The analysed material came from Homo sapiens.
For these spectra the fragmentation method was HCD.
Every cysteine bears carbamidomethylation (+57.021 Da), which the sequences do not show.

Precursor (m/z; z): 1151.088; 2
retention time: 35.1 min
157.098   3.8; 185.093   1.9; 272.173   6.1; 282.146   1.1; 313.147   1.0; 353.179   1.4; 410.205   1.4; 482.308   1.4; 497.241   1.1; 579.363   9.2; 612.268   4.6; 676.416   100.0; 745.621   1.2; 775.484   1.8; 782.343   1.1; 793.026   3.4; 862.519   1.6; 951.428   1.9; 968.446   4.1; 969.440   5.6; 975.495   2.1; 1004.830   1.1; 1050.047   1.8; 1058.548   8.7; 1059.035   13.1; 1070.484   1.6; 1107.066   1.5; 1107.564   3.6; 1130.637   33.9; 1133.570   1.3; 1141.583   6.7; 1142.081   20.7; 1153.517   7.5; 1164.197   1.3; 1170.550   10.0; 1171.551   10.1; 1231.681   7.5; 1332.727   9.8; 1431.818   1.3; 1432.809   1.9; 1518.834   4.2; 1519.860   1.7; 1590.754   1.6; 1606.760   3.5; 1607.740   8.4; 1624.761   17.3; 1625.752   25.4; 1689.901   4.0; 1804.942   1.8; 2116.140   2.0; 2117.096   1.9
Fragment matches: 157.098 = a2 | 185.093 = b2 | 272.173 = y2 | 282.146 = b3 | 353.179 = b4 | 410.205 = b5 | 482.308 = y4 | 497.241 = b6 | 579.363 = y5 | 612.268 = b7 | 676.416 = y6 | 775.484 = y7 | 862.519 = y8 | 951.428 = b11-H2O | 969.440 = b11 | 1050.047 = y22-H2O++ | 1059.035 = y22++ | 1070.484 = b12 | 1107.564 = y23++ | 1130.637 = y11 | 1142.081 = precursor-H2O++ | 1153.517 = b13-H2O | 1231.681 = y12 | 1332.727 = y13 | 1431.818 = y14 | 1432.809 = y14 isotope | 1518.834 = y15 | 1607.740 = b18-H2O | 1625.752 = b18 | 1689.901 = y17 | 1804.942 = y18 | 2117.096 = y22
Rank 1: SPPAGSN(deam)GNSVTTPGNSVPPPLPR (fairly confident)
Formula: C98H157N29O35; Calculated monoisotopic mass: 2300.1397 Da; Explained intensity: 79%; Backbone bonds with an ion: 18 of 23; Protein: WD repeat-containing protein 20 (WDR20, Q8TBZ3); Protein's organism: Homo sapiens; Neutral mass: 2300.161 Da; Order not shown by the fragments: G8-N9, P14-N16, P21-L22, P23-R24